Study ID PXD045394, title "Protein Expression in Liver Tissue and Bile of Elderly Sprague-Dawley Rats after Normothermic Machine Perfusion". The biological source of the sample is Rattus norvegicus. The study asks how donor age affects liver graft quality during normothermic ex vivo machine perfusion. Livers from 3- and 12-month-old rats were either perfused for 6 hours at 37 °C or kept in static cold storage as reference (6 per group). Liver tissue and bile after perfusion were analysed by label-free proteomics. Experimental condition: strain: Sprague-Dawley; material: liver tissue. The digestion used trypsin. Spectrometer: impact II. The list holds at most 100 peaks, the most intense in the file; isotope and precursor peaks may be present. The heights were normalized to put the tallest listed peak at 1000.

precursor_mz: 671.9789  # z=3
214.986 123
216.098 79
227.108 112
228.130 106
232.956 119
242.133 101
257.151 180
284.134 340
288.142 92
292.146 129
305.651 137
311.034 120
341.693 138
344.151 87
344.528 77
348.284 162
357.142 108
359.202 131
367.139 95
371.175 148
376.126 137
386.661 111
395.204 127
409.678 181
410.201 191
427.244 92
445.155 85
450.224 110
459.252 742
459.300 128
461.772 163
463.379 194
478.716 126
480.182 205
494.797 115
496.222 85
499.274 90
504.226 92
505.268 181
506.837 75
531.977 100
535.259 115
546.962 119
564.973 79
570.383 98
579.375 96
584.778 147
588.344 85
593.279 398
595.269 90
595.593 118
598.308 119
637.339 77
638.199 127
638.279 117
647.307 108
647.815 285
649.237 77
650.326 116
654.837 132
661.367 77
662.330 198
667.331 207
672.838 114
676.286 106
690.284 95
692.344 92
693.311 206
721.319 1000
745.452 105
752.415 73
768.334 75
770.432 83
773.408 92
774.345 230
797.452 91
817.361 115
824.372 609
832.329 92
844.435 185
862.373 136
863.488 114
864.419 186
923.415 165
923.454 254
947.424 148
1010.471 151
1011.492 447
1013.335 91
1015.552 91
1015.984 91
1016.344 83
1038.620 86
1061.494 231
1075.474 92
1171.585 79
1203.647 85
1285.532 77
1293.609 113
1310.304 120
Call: (+43.01)-HDPSLQPWSVSYDPGSAK - possible, 40%
Observed mass: 2012.915 Da
Peak assignments:
216.10: int GSA
357.14: int DPGS
459.25: y5+
480.18: b4+
593.28: b5+
647.31: y12++
721.32: b6+
824.37: y8+
923.45: y9+
1010.47: y10+
1293.61: y12+